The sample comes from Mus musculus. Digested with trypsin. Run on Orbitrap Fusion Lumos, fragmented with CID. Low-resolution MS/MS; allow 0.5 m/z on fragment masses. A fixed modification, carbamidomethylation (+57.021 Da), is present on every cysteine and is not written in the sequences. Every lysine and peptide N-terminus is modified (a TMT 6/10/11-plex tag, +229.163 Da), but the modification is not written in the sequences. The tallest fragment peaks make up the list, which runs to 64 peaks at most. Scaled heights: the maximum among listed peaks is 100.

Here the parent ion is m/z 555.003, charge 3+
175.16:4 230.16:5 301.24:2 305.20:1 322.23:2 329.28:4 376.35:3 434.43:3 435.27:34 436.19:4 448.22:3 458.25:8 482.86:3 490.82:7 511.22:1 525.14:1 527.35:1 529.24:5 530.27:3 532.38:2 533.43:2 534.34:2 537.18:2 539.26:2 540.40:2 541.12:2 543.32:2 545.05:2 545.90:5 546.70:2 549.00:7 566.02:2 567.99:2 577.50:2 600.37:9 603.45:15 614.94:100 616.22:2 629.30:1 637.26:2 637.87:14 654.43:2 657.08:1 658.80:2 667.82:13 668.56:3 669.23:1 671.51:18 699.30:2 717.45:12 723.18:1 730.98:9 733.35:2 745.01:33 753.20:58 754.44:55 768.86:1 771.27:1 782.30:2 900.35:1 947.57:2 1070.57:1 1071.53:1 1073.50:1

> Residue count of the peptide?
Peptide length = 11 residues.

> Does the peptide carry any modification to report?
No, none to report.

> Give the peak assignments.
ion	m/z
b8++	614.94
y3	435.27
b10++	745.01
b9++	671.51
y9++	603.45
y10++	667.82
b4	600.37
b2	458.25
b3	529.24
y3 isotope	436.19
y1	175.16
b1	329.28
y6++	482.86
b5	699.30

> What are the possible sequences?
  VEAAVGKDLFR, probability 0.99

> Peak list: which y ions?
y1, y3, y6, y9 and y10.

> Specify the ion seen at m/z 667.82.
m/z 667.82 = y10++; the last 10 residues (EAAVGKDLFR), charge 2+.

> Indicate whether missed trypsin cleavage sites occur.
1 left uncut: after K7.

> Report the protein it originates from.
Glutathione S-transferase theta-1 (Gstt1, Q64471), residues 198 to 208.